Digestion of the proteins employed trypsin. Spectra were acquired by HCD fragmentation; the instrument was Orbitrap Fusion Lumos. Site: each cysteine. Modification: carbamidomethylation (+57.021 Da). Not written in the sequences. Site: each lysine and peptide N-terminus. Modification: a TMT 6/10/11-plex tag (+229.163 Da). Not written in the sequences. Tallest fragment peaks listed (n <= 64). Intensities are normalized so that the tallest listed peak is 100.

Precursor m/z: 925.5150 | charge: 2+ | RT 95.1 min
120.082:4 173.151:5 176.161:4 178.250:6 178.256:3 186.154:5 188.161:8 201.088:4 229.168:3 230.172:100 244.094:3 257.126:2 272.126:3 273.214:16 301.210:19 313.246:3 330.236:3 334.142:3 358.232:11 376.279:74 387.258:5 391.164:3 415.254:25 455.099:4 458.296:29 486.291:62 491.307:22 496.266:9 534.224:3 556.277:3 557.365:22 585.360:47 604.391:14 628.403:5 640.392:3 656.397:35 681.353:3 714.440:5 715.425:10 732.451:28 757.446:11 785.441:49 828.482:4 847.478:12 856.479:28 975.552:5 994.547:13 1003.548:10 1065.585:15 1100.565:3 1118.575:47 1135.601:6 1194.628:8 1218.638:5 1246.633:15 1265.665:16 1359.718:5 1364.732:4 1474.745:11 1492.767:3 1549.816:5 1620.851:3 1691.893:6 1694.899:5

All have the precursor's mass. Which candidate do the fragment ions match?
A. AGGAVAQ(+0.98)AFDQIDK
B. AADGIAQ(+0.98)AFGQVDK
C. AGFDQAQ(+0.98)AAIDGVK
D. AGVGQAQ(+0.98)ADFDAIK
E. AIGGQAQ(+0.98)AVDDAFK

(A)
Counting the matched b and y ions gives 24 for A, 6 for B, 6 for C, 6 for D and 8 for E.

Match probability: 99%
Peaks accounted for: 120.082 = immonium F; 201.088 = internal AQ(+0.98); 230.172 = intact tag; 244.094 = internal DQ; 272.126 = internal AQ(+0.98)A; 273.214 = a1; 301.210 = b1; 330.236 = a2; 334.142 = internal AFD; 358.232 = b2; 376.279 = y1; 387.258 = a3; 391.164 = internal FDQ; 415.254 = b3; 458.296 = a4; 486.291 = b4; 491.307 = y2; 557.365 = a5; 585.360 = b5; 604.391 = y3; 628.403 = a6; 656.397 = b6; 714.440 = y4-H2O; 715.425 = y4-NH3; 732.451 = y4; 757.446 = a7; 785.441 = b7; 828.482 = a8; 847.478 = y5; 856.479 = b8; 975.552 = a9; 994.547 = y6; 1003.548 = b9; 1065.585 = y7; 1100.565 = b10-H2O; 1118.575 = b10; 1194.628 = y8; 1218.638 = a11; 1246.633 = b11; 1265.665 = y9; 1359.718 = b12; 1364.732 = y10; 1474.745 = b13; 1549.816 = y13